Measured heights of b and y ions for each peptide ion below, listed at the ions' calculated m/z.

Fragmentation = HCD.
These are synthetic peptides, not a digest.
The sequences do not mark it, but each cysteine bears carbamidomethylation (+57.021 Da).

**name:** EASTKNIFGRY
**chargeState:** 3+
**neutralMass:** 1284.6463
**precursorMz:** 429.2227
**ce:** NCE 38
182.081 = 7 [y1]
201.087 = 3 [b2]
271.640 = 2 [y4++]
338.182 = 4 [y2]
395.204 = 96 [y3]
449.251 = 4 [y7++]
542.272 = 100 [y4]
631.305 = 4 [b6]
655.356 = 23 [y5]
769.399 = 32 [y6]
897.494 = 5 [y7]

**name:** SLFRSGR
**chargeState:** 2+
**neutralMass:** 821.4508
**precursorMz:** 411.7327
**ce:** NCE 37
175.119 = 62 [y1]
201.123 = 59 [b2]
232.140 = 16 [y2]
238.140 = 5 [y4++]
311.675 = 27 [y5++]
319.172 = 100 [y3]
348.192 = 3 [b3]
368.217 = 11 [y6++]
475.274 = 3 [y4]
504.293 = 14 [b4]
591.325 = 5 [b5]
622.342 = 8 [y5]
648.346 = 14 [b6]

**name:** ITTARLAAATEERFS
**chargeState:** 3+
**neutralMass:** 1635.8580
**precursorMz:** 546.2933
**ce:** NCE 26
106.050 = 2 [y1]
215.139 = 22 [b2]
364.227 = 3 [b7++]
384.680 = 9 [y6++]
399.745 = 4 [b8++]
409.219 = 2 [y3]
420.198 = 2 [y7++]
435.264 = 2 [b9++]
485.788 = 2 [b10++]
538.262 = 13 [y4]
543.325 = 1 [b5]
625.828 = 1 [y11++]
656.409 = 2 [b6]
661.347 = 8 [y12++]
667.305 = 15 [y5]
692.881 = 2 [b13++]
711.870 = 100 [y13++]
727.446 = 4 [b7]
762.394 = 60 [y14++]
766.415 = 2 [b14++]
768.352 = 16 [y6]
798.483 = 7 [b8]
839.389 = 6 [y7]
869.520 = 7 [b9]
910.427 = 4 [y8]
970.568 = 1 [b10]